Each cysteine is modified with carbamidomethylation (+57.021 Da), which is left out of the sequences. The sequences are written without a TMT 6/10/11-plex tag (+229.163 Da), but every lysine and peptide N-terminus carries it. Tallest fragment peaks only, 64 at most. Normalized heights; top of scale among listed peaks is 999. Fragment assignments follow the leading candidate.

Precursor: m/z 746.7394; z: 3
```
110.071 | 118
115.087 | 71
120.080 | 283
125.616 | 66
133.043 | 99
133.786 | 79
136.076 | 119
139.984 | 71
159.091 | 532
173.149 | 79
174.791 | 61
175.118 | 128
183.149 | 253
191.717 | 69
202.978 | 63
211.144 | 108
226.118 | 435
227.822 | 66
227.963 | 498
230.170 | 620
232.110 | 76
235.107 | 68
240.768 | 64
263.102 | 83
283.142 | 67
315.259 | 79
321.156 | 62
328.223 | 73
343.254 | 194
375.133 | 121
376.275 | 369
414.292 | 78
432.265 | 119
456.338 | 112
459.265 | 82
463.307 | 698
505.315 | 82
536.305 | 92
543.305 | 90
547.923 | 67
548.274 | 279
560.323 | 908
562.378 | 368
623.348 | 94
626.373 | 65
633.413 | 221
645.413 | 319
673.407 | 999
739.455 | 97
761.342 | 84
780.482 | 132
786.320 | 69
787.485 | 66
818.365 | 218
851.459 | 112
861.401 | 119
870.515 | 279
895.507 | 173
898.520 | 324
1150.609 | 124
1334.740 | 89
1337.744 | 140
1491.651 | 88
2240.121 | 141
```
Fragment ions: 120.080 -> immonium F | 133.043 -> immonium C(cam) | 159.091 -> immonium W | 183.149 -> internal IP-28 | 211.144 -> internal IP | 226.118 -> internal PQ | 230.170 -> intact tag | 235.107 -> internal DF-28 | 263.102 -> internal DF | 375.133 -> internal CVD | 376.275 -> y1 | 432.265 -> b2 | 463.307 -> y2 | 560.323 -> b3 | 562.378 -> y3 | 633.413 -> y4 | 645.413 -> a4 | 673.407 -> b4 | 780.482 -> y5 | 786.320 -> internal PQWCVD | 895.507 -> y6 | 898.520 -> b6
Putative IDs:
* TTQIPQWCVDFAVSK (firm, 99%)
Mods: only the fixed ones
Chemical formula: C96[13C]8H162N22[15N]2O28S
Intensity explained: 61%
Backbone bonds with an ion: 10 of 14
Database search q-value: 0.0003
Measured neutral mass: 2237.196 Da
Order not fixed by the main ion series: T1-T2, P5-Q6, W7-V9

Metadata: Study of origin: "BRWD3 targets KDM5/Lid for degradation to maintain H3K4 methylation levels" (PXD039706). Species sampled: Drosophila melanogaster. Sample conditions: material: embryos; time: 18-24 h after egg laying; extract: anti-HA immunoprecipitation; mixed conditions: BRWD3-HA IP and Oregon-R control IP, 3 replicates each. Proteolysis was carried out with trypsin. Spectra were acquired by HCD fragmentation; the instrument was Orbitrap Fusion.